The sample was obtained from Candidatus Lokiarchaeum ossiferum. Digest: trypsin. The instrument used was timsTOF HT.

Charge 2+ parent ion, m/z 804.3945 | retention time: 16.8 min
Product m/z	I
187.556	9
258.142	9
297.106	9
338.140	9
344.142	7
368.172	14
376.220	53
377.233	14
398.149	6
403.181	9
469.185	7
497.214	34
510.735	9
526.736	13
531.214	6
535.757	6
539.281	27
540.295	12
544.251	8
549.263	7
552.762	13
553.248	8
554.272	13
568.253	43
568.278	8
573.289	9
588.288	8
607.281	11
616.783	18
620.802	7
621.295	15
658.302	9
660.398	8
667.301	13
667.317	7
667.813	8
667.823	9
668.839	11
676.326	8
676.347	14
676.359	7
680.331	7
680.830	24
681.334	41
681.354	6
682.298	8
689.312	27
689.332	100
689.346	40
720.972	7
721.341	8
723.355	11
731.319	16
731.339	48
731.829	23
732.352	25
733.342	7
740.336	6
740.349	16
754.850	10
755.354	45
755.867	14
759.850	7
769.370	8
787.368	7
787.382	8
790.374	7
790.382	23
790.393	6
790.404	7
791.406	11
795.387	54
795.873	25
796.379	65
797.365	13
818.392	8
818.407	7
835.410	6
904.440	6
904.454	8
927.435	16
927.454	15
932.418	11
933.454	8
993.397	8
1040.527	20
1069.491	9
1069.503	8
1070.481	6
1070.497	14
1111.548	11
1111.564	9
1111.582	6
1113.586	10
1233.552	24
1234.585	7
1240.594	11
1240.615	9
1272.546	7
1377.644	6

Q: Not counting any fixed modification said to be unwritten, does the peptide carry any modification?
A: None to report.

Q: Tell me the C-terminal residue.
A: The residue is lysine (K).

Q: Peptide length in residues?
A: Length: 13 residues.

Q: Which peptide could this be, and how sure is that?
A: VMHEALHNHYTQK
Confidence: 99%
Runners-up: none found

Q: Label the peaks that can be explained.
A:
258.142  y2-NH3
368.172  b3
376.220  y3
398.149  int MHE
469.185  int MHEA
497.214  b4
526.736  b9-NH3++
539.281  y4
568.253  b5
616.783  b10++
620.802  y10++
658.302  b11-H2O++
667.301  b11++
676.347  y5
680.331  y11-H2O++
680.830  y11-NH3++
681.334  b6
689.332  y11++
731.339  b12++
754.850  y12++
790.382  y6
790.404  a7
795.387  precursor-H2O++
795.873  precursor-NH3++
818.392  b7
927.435  y7
1040.527  y8
1069.503  b9
1111.564  y9
1240.615  y10
1377.644  y11